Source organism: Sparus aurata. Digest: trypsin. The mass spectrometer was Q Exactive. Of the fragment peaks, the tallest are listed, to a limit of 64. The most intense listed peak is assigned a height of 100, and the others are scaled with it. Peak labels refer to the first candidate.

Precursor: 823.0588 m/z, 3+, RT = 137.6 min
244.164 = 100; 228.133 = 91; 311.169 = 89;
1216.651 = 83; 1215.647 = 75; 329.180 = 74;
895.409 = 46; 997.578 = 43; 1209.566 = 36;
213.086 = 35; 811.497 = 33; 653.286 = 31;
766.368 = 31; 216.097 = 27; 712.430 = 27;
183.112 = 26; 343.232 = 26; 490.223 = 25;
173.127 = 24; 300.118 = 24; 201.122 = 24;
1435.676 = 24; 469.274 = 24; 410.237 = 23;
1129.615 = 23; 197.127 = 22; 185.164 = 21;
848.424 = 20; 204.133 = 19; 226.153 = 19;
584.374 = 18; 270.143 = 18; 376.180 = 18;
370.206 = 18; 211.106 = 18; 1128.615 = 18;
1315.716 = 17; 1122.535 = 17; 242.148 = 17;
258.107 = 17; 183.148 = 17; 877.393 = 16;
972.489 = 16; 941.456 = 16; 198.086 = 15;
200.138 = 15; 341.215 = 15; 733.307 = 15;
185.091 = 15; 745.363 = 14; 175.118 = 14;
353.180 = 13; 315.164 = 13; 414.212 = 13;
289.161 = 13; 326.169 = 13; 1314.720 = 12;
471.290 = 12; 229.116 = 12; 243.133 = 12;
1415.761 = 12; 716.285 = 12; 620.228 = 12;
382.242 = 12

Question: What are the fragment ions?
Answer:
mz,ion
204.133,y2 +GK
376.180,y4 +GD
490.223,y5 +N
653.286,y6 +Y
766.368,y7 +L
895.409,y8 +E
1122.535,y11 +GGI
1209.566,y12 +S
941.456,y18++
229.116,b2 +ID
733.307,b6
877.393,y8-H2O
211.106,b2-H2O
716.285,b6-NH3
201.122,a2
329.180,a3
300.118,int. SPD
315.164,int. ISGG
326.169,int. PDI

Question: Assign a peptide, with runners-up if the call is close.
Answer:
1) IDQDNFISPDISGGIELYNGDGK (firm)
Further peaks fit a co-eluting peptide: LNTVSMWVQLQVPK, 2+, precursor 821.95. Ions: b2 228.133, y2 244.164, y3 343.232, y4 471.290, y5 584.374, y6 712.430, y7 811.497, y8 997.578, y9 1128.615, y10 1215.647, y11 1314.720, y12 1415.761